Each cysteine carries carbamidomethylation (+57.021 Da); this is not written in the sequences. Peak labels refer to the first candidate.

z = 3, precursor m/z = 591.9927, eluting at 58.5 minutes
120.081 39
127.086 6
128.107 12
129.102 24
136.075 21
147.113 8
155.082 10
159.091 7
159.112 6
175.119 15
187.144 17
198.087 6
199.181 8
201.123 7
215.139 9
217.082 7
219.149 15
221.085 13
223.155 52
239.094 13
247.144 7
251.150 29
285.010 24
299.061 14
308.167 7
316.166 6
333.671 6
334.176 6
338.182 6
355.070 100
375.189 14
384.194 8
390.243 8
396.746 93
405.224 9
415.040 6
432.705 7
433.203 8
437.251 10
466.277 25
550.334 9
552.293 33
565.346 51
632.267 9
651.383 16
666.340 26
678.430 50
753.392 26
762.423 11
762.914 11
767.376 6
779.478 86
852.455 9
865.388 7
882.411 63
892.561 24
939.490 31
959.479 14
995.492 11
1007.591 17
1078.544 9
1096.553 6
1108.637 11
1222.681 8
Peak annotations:
- 779.478: y6
- 882.411: b8
- 223.155: a2
- 565.346: y4
- 678.430: y5
- 120.081: Imm-F
- 552.293: b5
- 251.150: b2
- 666.340: b6
- 466.277: y3
- 129.102: y1-H2O
- 892.561: y7
- 136.075: Imm-Y
- 1007.591: y8
- 187.144: IT-CO internal
- 375.189: b7-H2O 2+
- 1108.637: y9
- 995.492: b9
- 155.082: GP internal
- 215.139: IT internal
- 405.224: b4
- 390.243: y6 2+
- 147.113: y1
- 1222.681: y10
- 384.194: b7 2+
- 432.705: b8-H2O 2+
- 217.082: TD internal
- 865.388: b8-NH3
- 333.671: b6 2+
- 127.086: GP-CO internal
Proposed peptide: HIGPFNTDITLVYRK - high, 99%
Theoretical neutral mass: 1772.9574 Da
Matched intensity: 56%
Protein match: C1q domain-containing protein (LOC127363984, A0A8P4FZY9)
Protein's organism: Dicentrarchus labrax
Observed mass: 1772.956 Da

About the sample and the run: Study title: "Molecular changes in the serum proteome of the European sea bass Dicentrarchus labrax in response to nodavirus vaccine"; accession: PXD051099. The material is from Dicentrarchus labrax. Sample conditions: material: blood serum. Peptides were produced with trypsin as the protease. Instrument: Orbitrap Exploris 480.